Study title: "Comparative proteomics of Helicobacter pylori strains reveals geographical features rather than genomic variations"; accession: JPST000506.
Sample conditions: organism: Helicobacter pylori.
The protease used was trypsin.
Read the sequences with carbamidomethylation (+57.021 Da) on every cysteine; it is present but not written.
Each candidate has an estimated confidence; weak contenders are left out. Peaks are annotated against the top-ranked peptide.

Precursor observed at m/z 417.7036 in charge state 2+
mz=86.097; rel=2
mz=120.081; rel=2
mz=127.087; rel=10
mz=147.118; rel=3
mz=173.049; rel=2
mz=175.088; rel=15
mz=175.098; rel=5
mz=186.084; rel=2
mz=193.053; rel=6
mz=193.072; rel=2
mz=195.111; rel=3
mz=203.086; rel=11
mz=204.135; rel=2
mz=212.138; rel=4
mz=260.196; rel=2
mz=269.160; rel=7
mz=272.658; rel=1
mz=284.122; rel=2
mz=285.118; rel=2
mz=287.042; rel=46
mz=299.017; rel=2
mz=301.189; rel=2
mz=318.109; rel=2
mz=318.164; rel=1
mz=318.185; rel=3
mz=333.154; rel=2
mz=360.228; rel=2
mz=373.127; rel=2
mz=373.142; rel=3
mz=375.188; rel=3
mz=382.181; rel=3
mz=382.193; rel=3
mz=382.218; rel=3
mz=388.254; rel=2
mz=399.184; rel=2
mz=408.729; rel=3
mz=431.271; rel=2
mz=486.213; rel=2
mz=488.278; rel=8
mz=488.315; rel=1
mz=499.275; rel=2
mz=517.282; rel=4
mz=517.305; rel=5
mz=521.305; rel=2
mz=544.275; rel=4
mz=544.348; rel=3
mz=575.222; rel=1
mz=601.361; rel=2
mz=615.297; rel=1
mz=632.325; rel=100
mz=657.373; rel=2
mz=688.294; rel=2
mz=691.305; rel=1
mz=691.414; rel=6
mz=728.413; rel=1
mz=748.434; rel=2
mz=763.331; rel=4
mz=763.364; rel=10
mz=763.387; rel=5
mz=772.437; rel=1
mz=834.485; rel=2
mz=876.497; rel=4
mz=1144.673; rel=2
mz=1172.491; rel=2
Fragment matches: [(86.097, "immonium L/I"), (175.088, "a2"), (203.086, "b2"), (260.196, "y2"), (318.109, "b3"), (382.181, "y6(2+)"), (388.254, "y3"), (517.305, "y4"), (575.222, "b5"), (615.297, "y5-NH3"), (632.325, "y5"), (688.294, "b6"), (763.364, "y6")]
Top candidate: AMDEQIK, probability 50% / AMDEQLK, probability 50%
Precursor neutral mass: 833.393 Da